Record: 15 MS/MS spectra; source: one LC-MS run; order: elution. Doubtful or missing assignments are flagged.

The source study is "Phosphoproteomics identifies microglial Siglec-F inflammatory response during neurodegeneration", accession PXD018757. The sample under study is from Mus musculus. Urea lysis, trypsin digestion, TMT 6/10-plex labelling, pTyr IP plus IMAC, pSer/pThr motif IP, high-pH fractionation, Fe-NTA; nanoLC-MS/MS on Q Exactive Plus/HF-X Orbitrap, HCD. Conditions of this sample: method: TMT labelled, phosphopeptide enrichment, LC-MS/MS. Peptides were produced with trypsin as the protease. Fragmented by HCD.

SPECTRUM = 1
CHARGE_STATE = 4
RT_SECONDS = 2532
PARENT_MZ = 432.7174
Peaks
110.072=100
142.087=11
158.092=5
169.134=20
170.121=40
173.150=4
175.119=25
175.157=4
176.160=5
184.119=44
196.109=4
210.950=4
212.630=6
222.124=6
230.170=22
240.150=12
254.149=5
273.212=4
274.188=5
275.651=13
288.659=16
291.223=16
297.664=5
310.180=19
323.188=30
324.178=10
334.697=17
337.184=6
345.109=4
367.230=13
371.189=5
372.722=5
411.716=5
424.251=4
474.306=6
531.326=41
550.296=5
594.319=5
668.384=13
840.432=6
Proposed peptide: [TMT6plex]-HGT[Phospho]SPVGDHGSLVR 60%; else [TMT6plex]-HGTS[Phospho]PVGDHGSLVR 35%
Peak labels (first sequence): 110.072 imm H; 158.092 y1-NH3; 175.119 y1; 184.119 b1++; 212.630 b2++; 230.170 whole tag; 254.149 b3-H3PO4++; 274.188 y2; 297.664 b4-H3PO4++; 334.697 y6++; 367.230 b1; 411.716 y8-H2O++; 424.251 b2; 474.306 y4; 531.326 y5; 594.319 b4-H3PO4; 668.384 y6; 840.432 y8

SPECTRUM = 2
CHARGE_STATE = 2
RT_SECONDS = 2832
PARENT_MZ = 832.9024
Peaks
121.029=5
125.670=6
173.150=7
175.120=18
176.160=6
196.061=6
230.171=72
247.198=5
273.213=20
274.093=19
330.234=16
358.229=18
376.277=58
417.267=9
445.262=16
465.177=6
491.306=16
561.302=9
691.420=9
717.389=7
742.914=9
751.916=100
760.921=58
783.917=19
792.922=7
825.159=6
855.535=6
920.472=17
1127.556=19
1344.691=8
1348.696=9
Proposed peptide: [TMT6plex]-QSM[Oxidation]S[Phospho]SQSLDK[TMT6plex] 50%; else [TMT6plex]-QSM[Oxidation]SS[Phospho]QSLDK[TMT6plex] 45%
Protein match: Amyloid-beta A4 precursor protein-binding family A member 1 (Apba1, B2RUJ5) | Taxon: Mus musculus
Peak labels (first sequence): 230.171 whole tag; 330.234 a1; 358.229 b1; 376.277 y1; 417.267 a2; 445.262 b2; 491.306 y2; 691.420 y4; 783.917 p-H3PO4++

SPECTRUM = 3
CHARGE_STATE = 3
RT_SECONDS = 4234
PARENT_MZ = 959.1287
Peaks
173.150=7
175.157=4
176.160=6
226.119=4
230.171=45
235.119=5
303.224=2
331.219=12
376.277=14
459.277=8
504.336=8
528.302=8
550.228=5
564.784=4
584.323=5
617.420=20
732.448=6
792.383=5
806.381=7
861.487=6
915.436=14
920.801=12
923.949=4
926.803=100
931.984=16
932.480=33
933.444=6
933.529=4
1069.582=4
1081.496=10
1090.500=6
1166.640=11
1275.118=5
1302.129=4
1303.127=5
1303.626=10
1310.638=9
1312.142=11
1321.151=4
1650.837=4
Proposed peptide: [TMT6plex]-TQS[Phospho]SGQDGRPQEEPHAEDLQK[TMT6plex] 75%; else [TMT6plex]-TQSS[Phospho]GQDGRPQEEPHAEDLQK[TMT6plex] 20%
Protein match: Phosphatidylinositol 4-phosphate 5-kinase type-1 gamma (Pip5k1c, O70161) | Taxon: Mus musculus
Peak labels (first sequence): 230.171 whole tag; 303.224 a1; 331.219 b1; 376.277 y1; 459.277 b2; 504.336 y2; 528.302 b3-H3PO4; 550.228 int PHAED; 564.784 b9-H3PO4++; 617.420 y3; 732.448 y4; 806.381 b13-H3PO4++; 861.487 y5; 915.436 b7-H3PO4; 931.984 y14++; 932.480 y14++ isotope; 1069.582 y7; 1166.640 y8

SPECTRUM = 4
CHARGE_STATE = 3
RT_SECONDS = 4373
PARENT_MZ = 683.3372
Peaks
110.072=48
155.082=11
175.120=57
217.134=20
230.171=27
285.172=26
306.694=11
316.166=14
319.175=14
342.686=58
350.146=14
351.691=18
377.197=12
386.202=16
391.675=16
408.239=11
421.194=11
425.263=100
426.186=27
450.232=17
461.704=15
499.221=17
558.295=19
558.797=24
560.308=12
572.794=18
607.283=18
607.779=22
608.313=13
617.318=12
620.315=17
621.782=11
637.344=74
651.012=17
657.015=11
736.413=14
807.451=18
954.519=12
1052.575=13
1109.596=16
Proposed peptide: [TMT6plex]-RNS[Phospho]DSAGPFAVPDHLR 98%
Modifications: a TMT 6/10/11-plex tag on the N-terminus and phosphorylation on S3 | Molecular formula: C82[13C]4H136N26[15N]O29P | Theoretical neutral mass: 2046.9839 Da | Error: +2.8 ppm | Backbone bonds with an ion: 8 of 15 | Protein match: E3 ubiquitin-protein ligase TTC3 (Ttc3, O88196) | Taxon: Mus musculus
Peak labels: 110.072 imm H; 155.082 int GP; 175.120 y1; 230.171 whole tag; 285.172 b3-H3PO4++; 316.166 int PFA; 319.175 y5++; 342.686 b4-H3PO4++; 350.146 int PDH; 386.202 b5-H3PO4++; 391.675 b4++; 408.239 y3-NH3; 425.263 y3; 426.186 b5-H2O++; 450.232 b7-H3PO4++; 461.704 b6-H2O++; 499.221 b7++; 620.315 y5-NH3; 637.344 y5; 736.413 y6; 807.451 y7; 954.519 y8

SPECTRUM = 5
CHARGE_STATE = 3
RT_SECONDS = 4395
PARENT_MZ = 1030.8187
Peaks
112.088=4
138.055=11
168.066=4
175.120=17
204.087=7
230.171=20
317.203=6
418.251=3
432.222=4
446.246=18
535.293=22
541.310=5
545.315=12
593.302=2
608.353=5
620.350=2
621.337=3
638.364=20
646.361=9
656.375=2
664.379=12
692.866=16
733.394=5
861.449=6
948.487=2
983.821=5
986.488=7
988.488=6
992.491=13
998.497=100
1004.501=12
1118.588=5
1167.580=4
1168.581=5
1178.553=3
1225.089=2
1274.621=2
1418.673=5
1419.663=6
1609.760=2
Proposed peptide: [TMT6plex]-SEVTSQSGLSNSSDSLDSSTRPPS[Phospho]VTR 30%; else [TMT6plex]-SEVTSQSGLSNSSDSLDSSTRPPSVT[Phospho]R 25%; else [TMT6plex]-SEVTSQSGLSNSSDSLDSS[Phospho]TRPPSVTR 15%; else [TMT6plex]-SEVTSQSGLSNSSDSLDS[Phospho]STRPPSVTR 15%
Protein match: Disks large-associated protein 4 (Dlgap4, B1AZP2) | Taxon: Mus musculus
Peak labels (first sequence): 112.088 imm R-NH3; 175.120 y1; 230.171 whole tag; 317.203 b1; 418.251 a2; 432.222 int SSTR; 446.246 b2; 535.293 y10-H3PO4++; 541.310 y5-H3PO4; 545.315 b3; 638.364 y6-H3PO4; 646.361 b4; 692.866 y13-H3PO4++; 733.394 b5; 861.449 b6; 948.487 b7; 988.488 b8-NH3; 1118.588 b9

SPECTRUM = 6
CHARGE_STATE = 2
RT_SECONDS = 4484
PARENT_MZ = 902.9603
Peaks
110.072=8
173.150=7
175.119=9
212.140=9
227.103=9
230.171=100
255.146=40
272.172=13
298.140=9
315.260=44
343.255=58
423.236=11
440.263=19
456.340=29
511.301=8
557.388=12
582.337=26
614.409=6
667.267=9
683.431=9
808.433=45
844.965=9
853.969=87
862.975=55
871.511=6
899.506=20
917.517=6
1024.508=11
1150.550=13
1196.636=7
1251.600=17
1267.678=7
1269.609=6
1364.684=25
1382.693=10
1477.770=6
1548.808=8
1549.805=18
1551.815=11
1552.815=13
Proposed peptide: [TMT6plex]-ILTGS[Phospho]SEPEAAPAPR 95%
Modifications: a TMT 6/10/11-plex tag on the N-terminus and phosphorylation on S5 | Molecular formula: C72[13C]4H127N19[15N]O28P | Theoretical neutral mass: 1803.8971 Da | Error: +5.0 ppm | Backbone bonds with an ion: 11 of 14 | Protein match: ProSAAS (Pcsk1n, Q9QXV0) | Taxon: Mus musculus
Peak labels: 175.119 y1; 227.103 int EP; 230.171 whole tag; 255.146 y2-NH3; 272.172 y2; 298.140 int PEA; 315.260 a1; 343.255 b1; 423.236 y4-NH3; 440.263 y4; 456.340 b2; 511.301 y5; 557.388 b3; 582.337 y6; 614.409 b4; 683.431 b5-H3PO4; 808.433 y8; 853.969 p-H3PO4++; 899.506 b7-H3PO4; 1024.508 y10; 1150.550 y12-H3PO4; 1196.636 b10-H3PO4; 1251.600 y13-H3PO4; 1267.678 b11-H3PO4; 1364.684 y14-H3PO4

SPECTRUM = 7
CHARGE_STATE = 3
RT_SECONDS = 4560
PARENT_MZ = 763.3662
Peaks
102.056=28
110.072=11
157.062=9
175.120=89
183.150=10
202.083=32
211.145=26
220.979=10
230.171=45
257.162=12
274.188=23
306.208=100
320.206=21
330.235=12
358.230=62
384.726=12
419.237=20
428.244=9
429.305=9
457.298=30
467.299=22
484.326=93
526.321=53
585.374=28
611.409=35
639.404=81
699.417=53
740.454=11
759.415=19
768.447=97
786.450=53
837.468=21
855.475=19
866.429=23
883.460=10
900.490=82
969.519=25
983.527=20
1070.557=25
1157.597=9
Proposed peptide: [TMT6plex]-QVS[Phospho]LESNSSM[Oxidation]NSNTPLVR 99%
Modifications: a TMT 6/10/11-plex tag on the N-terminus, phosphorylation on S3 and oxidation on M10 | Molecular formula: C87[13C]4H156N26[15N]O37PS | Theoretical neutral mass: 2287.0718 Da | Error: +2.2 ppm | Backbone bonds with an ion: 10 of 17 | Protein match: Fibroblast growth factor receptor 3 (Fgfr3, Q61851) | Taxon: Mus musculus
Peak labels: 102.056 imm E; 175.120 y1; 183.150 int PL-CO; 202.083 int SN; 211.145 int PL; 230.171 whole tag; 257.162 y2-NH3; 274.188 y2; 330.235 a1; 358.230 b1; 384.726 y7-H2O++; 429.305 a2; 457.298 b2; 467.299 y4-NH3; 484.326 y4; 526.321 b3-H3PO4; 585.374 y5; 639.404 b4-H3PO4; 699.417 y6; 768.447 b5-H3PO4; 786.450 y7; 855.475 b6-H3PO4; 866.429 b5; 883.460 y8-NH3; 900.490 y8; 969.519 b7-H3PO4; 983.527 y9-CH4SO; 1070.557 y10-CH4SO; 1157.597 y11-CH4SO

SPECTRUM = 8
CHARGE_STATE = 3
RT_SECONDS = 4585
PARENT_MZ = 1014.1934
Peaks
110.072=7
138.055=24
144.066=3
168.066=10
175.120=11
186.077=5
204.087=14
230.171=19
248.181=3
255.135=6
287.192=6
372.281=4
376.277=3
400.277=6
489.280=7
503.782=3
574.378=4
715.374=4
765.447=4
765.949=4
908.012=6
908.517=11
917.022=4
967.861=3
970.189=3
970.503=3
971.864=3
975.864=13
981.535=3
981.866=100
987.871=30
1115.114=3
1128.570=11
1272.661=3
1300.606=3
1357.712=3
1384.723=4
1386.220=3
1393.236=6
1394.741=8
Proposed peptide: [TMT6plex]-GIYASERPK[TMT6plex]S[Phospho]LGDASPSAPESVGAR 75%; else [TMT6plex]-GIYAS[Phospho]ERPK[TMT6plex]SLGDASPSAPESVGAR 10%
Protein match: Dapper homolog 3 (Dact3, Q0PHV7) | Taxon: Mus musculus
Peak labels (first sequence): 175.120 y1; 230.171 whole tag; 287.192 b1; 372.281 a2; 400.277 b2; 489.280 y5; 503.782 b7++; 715.374 y7; 765.447 b10-H3PO4++; 765.949 b10-H3PO4++ isotope; 908.012 b13-H3PO4++; 908.517 b13-H3PO4++ isotope; 970.503 y10; 981.535 p-H3PO4+++; 1128.570 y12; 1300.606 y14

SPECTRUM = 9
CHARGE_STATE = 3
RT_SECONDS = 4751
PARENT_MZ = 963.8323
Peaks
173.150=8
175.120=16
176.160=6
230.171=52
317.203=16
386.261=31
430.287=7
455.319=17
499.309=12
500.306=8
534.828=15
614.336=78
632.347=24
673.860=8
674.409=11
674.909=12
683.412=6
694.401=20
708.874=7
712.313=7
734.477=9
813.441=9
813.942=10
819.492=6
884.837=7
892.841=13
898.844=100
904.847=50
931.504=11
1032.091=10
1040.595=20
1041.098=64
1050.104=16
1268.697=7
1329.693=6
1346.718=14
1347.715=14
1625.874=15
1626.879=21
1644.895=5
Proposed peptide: [TMT6plex]-SLS[Phospho]DPK[TMT6plex]PLS[Phospho]PTAEESAK[TMT6plex]ER 99%
Modifications: a TMT 6/10/11-plex tag on the N-terminus, phosphorylation on S3, a TMT 6/10/11-plex tag on K6, phosphorylation on S9 and a TMT 6/10/11-plex tag on K17 | Molecular formula: C110[13C]12H206N27[15N]3O45P2 | Theoretical neutral mass: 2888.4542 Da | Error: +7.2 ppm | Backbone bonds with an ion: 7 of 18 | Protein match: Protein bassoon (Bsn, O88737) | Taxon: Mus musculus
Peak labels: 175.120 y1; 230.171 whole tag; 317.203 b1; 430.287 b2; 499.309 b3-H3PO4; 534.828 b6-H3PO4++; 614.336 b4-H3PO4; 632.347 b7++; 673.860 y10++; 712.313 b4; 813.441 y13-H3PO4++; 813.942 y13-H3PO4++ isotope; 819.492 y5; 931.504 y6-NH3; 1040.595 y15-H3PO4++; 1329.693 y10-NH3; 1346.718 y10; 1347.715 y10 isotope; 1625.874 y13-H3PO4; 1626.879 y13-H3PO4 isotope

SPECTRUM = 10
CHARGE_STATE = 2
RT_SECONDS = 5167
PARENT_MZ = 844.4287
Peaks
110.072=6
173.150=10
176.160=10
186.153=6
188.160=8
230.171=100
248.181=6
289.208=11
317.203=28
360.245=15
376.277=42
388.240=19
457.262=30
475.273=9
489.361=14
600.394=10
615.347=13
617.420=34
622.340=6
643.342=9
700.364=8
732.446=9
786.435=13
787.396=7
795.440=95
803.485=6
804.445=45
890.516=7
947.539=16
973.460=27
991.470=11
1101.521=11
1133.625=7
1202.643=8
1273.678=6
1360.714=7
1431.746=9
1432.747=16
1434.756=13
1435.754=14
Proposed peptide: [TMT6plex]-SAS[Phospho]WGSADQLK[TMT6plex] 99%
Modifications: a TMT 6/10/11-plex tag on the N-terminus, phosphorylation on S3 and a TMT 6/10/11-plex tag on K11 | Molecular formula: C65[13C]8H117N16[15N]2O25P | Theoretical neutral mass: 1686.8384 Da | Error: +2.6 ppm | Backbone bonds with an ion: 10 of 10 | Protein match: Glucocorticoid-induced transcript 1 protein (Glcci1, Q8K3I9) | Taxon: Mus musculus
Peak labels: 230.171 whole tag; 289.208 a1; 317.203 b1; 360.245 a2; 376.277 y1; 388.240 b2; 457.262 b3-H3PO4; 489.361 y2; 600.394 y3-NH3; 617.420 y3; 643.342 b4-H3PO4; 700.364 b5-H3PO4; 732.446 y4; 787.396 b6-H3PO4; 795.440 p-H3PO4++; 803.485 y5; 890.516 y6; 947.539 y7; 973.460 b8-H3PO4; 1101.521 b9-H3PO4; 1133.625 y8; 1202.643 y9-H3PO4; 1273.678 y10-H3PO4

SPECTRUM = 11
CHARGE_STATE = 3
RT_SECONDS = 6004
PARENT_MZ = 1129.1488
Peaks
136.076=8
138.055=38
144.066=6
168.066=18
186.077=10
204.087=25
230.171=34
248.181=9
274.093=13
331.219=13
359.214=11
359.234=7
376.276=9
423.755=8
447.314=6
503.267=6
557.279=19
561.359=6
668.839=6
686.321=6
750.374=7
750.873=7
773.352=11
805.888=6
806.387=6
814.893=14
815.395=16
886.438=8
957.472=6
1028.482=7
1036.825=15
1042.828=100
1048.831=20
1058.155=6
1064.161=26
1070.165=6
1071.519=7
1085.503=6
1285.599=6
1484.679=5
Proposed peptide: [TMT6plex]-EM[Oxidation]DES[Phospho]LANLSEDEYYS[Phospho]EEERNAK[TMT6plex] 85%
Modifications: a TMT 6/10/11-plex tag on the N-terminus, oxidation on M2, phosphorylation on S5, phosphorylation on S16 and a TMT 6/10/11-plex tag on K23 | Molecular formula: C129[13C]8H213N31[15N]2O60P2S | Theoretical neutral mass: 3384.4036 Da | Error: +6.2 ppm | Backbone bonds with an ion: 6 of 22 | Protein match: Lysine-specific histone demethylase 1A (Kdm1a, Q6ZQ88) | Taxon: Mus musculus
Peak labels: 136.076 imm Y; 230.171 whole tag; 331.219 a1; 359.214 b1; 359.234 y4++; 376.276 y1; 423.755 y5++; 447.314 y2; 557.279 b3-CH4SO; 561.359 y3; 668.839 y9-H3PO4++; 686.321 b4-CH4SO; 750.374 y10-H3PO4++; 750.873 y10-H3PO4++ isotope; 814.893 y11-H3PO4++; 815.395 y11-H3PO4++ isotope

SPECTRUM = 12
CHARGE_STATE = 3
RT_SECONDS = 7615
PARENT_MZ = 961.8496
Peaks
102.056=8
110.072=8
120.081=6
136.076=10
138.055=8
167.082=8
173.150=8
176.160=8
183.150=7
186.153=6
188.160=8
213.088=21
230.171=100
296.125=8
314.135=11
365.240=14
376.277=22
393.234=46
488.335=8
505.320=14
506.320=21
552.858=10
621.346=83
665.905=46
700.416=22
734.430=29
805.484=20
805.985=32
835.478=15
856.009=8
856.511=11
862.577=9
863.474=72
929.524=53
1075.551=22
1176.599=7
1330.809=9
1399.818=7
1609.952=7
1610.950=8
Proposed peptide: [TMT6plex]-YIDLEPDTPLS[Phospho]PEELK[TMT6plex]EK[TMT6plex] 99%
Modifications: a TMT 6/10/11-plex tag on the N-terminus, phosphorylation on S11, a TMT 6/10/11-plex tag on K16 and a TMT 6/10/11-plex tag on K18 | Molecular formula: C119[13C]12H211N23[15N]3O43P | Theoretical neutral mass: 2882.5175 Da | Error: +3.3 ppm | Backbone bonds with an ion: 13 of 17 | Protein match: Pleckstrin homology domain-containing family A member 6 (Plekha6, Q7TQG1) | Taxon: Mus musculus
Peak labels: 102.056 imm E; 136.076 imm Y; 213.088 int PD; 230.171 whole tag; 296.125 int PDT-H2O; 314.135 int PDT; 365.240 a1; 376.277 y1; 393.234 b1; 488.335 y4++; 505.320 y2; 506.320 b2; 552.858 y5++; 621.346 b3; 665.905 y7++; 700.416 y8-H3PO4++; 734.430 b4; 805.484 y10-H3PO4++; 805.985 y10-H3PO4++ isotope; 835.478 a5; 856.009 y11-H3PO4++; 856.511 y11-H3PO4++ isotope; 862.577 y3; 863.474 b5; 1075.551 b7; 1176.599 b8; 1330.809 y7; 1399.818 y8-H3PO4; 1609.952 y10-H3PO4; 1610.950 y10-H3PO4 isotope

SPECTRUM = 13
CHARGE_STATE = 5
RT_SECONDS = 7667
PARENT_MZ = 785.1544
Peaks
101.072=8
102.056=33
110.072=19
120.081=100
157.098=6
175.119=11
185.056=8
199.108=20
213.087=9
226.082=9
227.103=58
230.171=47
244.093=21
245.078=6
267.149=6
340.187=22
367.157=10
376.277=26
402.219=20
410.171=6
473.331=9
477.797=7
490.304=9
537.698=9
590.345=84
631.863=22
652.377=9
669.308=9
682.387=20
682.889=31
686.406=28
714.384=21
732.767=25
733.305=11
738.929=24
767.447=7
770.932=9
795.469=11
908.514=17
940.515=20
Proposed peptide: [TMT6plex]-GDM[Oxidation]S[Phospho]DEDDENEFFDAPEIITM[Oxidation]PENLGHK[TMT6plex]R 90%
Modifications: a TMT 6/10/11-plex tag on the N-terminus, oxidation on M3, phosphorylation on S4, oxidation on M21 and a TMT 6/10/11-plex tag on K28 | Molecular formula: C157[13C]8H252N39[15N]2O63PS2 | Theoretical neutral mass: 3920.7164 Da | Error: +4.9 ppm | Backbone bonds with an ion: 6 of 28 | Protein match: Oxysterol-binding protein 1 (Osbp, Q3B7Z2) | Taxon: Mus musculus
Peak labels: 102.056 imm E; 110.072 imm H; 120.081 imm F; 175.119 y1; 230.171 whole tag; 340.187 int PEI; 402.219 b2; 410.171 int FFD; 590.345 y8++; 682.387 y10-CH4SO++; 682.889 y10-CH4SO++ isotope; 714.384 y10++; 733.305 b5-H3PO4; 738.929 y11-CH4SO++; 770.932 y11++; 908.514 y14-CH4SO++; 940.515 y14++

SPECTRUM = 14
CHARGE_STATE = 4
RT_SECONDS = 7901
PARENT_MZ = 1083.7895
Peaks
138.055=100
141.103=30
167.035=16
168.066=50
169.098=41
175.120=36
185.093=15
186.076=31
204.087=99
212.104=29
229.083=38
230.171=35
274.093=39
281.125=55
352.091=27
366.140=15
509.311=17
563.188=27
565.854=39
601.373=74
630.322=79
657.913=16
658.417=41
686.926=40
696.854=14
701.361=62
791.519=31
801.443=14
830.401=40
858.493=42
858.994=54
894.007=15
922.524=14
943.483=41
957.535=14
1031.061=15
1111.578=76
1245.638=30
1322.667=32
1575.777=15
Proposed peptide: [TMT6plex]-K[TMT6plex]GFPELALGTQDAGSEGAADDVAPSS[Phospho]PNPALEAPTQER 65%; else [TMT6plex]-K[TMT6plex]GFPELALGTQDAGSEGAADDVAPS[Phospho]SPNPALEAPTQER 20%
Peak labels (first sequence): 141.103 int AP-CO; 169.098 int AP; 175.120 y1; 185.093 int PS; 212.104 int PN; 230.171 whole tag; 352.091 int PSS[Phospho]; 509.311 b5++; 563.188 int PSS[Phospho]PN; 565.854 b6++; 601.373 b7++; 630.322 y5; 657.913 b8++; 701.361 y6; 791.519 b3; 830.401 y7; 858.493 b12++; 858.994 b12++ isotope; 894.007 b13++; 922.524 b14++; 943.483 y8; 1111.578 y10; 1322.667 y12; 1575.777 y15-H3PO4

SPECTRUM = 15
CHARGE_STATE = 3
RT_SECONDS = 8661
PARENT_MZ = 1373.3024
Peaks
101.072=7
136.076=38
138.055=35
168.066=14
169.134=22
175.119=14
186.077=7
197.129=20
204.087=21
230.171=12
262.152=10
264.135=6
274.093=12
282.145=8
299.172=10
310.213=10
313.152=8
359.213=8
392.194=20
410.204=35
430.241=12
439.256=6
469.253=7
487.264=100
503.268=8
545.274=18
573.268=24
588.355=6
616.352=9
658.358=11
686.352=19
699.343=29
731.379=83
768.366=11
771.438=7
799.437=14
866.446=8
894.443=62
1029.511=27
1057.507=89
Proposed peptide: [TMT6plex]-ESGLDYYPPSQYLLPVLEQDGAENTQDS[Phospho]PDGPASR 85%
Modifications: a TMT 6/10/11-plex tag on the N-terminus and phosphorylation on S28 | Molecular formula: C173[13C]4H267N43[15N]O67P | Theoretical neutral mass: 4116.8680 Da | Error: +4.2 ppm | Backbone bonds with an ion: 11 of 34 | Protein match: E3 ubiquitin-protein ligase LRSAM1 (Lrsam1, Q80ZI6) | Taxon: Mus musculus
Peak labels: 101.072 imm Q; 136.076 imm Y; 169.134 int PV-CO; 175.119 y1; 197.129 int PV; 230.171 whole tag; 262.152 y2; 264.135 int PPS-H2O; 282.145 int PPS; 310.213 int LPV; 313.152 int PSQ; 359.213 b1; 410.204 int PPSQ; 430.241 y4; 439.256 int PVLE; 469.253 y5-H2O; 487.264 y5; 503.268 b3; 573.268 int PPSQY; 588.355 a4; 616.352 b4; 686.352 int PPSQYL; 699.343 y7; 731.379 b5; 768.366 y8-H3PO4; 866.446 a6; 894.443 b6; 1029.511 a7; 1057.507 b7